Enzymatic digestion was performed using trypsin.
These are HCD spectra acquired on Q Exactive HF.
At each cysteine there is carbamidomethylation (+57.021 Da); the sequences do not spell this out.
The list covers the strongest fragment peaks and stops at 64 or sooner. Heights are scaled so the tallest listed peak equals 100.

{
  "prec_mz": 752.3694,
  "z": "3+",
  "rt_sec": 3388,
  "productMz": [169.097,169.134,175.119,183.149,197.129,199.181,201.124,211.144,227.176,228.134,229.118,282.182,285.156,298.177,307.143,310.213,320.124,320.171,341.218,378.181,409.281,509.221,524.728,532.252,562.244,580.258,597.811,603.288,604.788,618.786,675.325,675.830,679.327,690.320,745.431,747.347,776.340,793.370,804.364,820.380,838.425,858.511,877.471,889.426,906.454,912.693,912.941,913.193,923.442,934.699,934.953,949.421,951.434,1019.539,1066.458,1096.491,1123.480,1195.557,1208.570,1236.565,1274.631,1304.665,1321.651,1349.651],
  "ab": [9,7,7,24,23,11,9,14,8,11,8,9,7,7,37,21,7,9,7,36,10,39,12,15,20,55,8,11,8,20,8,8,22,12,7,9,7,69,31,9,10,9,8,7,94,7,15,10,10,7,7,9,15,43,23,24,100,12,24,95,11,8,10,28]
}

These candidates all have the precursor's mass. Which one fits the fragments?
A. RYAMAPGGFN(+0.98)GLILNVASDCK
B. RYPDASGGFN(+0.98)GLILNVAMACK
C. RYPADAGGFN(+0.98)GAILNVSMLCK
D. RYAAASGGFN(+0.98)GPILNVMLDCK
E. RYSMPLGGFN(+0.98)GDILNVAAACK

B, which is RYPDASGGFN(+0.98)GLILNVAMACK.

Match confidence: near certain
Explained peaks:
m/z 307.143: y2
m/z 378.181: y3
m/z 509.221: y4
m/z 580.258: y5
m/z 679.327: y6
m/z 793.370: y7
m/z 906.454: y8
m/z 1019.539: y9
m/z 1304.665: y12
m/z 320.171: b2
m/z 532.252: b4
m/z 603.288: b5
m/z 690.320: b6
m/z 747.347: b7
m/z 804.364: b8
m/z 951.434: b9
m/z 1066.458: b10
m/z 1123.480: b11
m/z 562.244: b11(2+)
m/z 1236.565: b12
m/z 618.786: b12(2+)
m/z 1349.651: b13
m/z 675.325: b13(2+)
m/z 838.425: b16(2+)
m/z 776.340: y7-17
m/z 889.426: y8-17
m/z 524.728: b10-18(2+)
m/z 923.442: a9
m/z 1208.570: a12
m/z 1321.651: a13
m/z 199.181: int LI-28
m/z 227.176: int LI
m/z 228.134: int LN
m/z 285.156: int NVA
m/z 320.124: int GFN(+0.98)
m/z 341.218: int ILN
m/z 675.830: b13(2+) iso1